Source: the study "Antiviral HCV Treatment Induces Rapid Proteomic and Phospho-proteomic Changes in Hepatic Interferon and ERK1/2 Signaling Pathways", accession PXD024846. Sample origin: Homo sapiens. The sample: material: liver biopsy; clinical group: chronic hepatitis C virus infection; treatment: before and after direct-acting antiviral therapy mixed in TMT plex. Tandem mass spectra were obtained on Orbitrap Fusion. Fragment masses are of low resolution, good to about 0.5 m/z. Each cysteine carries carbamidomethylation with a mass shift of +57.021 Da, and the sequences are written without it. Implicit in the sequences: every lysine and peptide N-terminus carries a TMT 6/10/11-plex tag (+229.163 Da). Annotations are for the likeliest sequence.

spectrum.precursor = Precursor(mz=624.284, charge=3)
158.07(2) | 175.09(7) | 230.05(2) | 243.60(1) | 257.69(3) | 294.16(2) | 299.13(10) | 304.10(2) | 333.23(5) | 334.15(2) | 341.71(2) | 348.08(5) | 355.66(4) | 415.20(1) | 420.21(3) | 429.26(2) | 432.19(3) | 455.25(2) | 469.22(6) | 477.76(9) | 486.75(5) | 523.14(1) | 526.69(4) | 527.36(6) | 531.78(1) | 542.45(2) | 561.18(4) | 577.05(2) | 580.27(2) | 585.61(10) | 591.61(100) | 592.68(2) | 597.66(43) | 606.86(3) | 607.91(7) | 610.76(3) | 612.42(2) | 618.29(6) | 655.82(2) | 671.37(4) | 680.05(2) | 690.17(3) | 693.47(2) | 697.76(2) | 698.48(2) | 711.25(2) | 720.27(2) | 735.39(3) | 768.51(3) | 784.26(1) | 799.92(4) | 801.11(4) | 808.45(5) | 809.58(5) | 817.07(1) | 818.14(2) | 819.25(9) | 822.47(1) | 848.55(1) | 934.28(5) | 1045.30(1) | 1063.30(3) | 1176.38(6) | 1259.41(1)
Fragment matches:
m/z 175.09: y1
m/z 432.19: y3
m/z 561.18: y4
m/z 690.17: y5
m/z 819.25: y6
m/z 934.28: y7
m/z 1063.30: y8
m/z 1176.38: y9
m/z 257.69: b2^2
m/z 348.08: b3^2
m/z 808.45: b4
m/z 469.22: b5^2
m/z 526.69: b6^2
m/z 299.13: b3-H3PO4^2
m/z 355.66: b4-H3PO4^2
m/z 420.21: b5-H3PO4^2
m/z 477.76: b6-H3PO4^2
m/z 606.86: b8-H3PO4^2
m/z 671.37: b9-H3PO4^2
m/z 735.39: b10-H3PO4^2
m/z 799.92: b11-H3PO4^2
m/z 591.61: p-H3PO4^3
Match: QRT[+79.9663]LEDEEEQER (confidence 0.99)
Modifications: phosphorylation on T3
Formula: C69[13C]4H121N21[15N]O33P
Share of listed intensity explained: 58%
Cleavages seen: 9 of 11
Species: Homo sapiens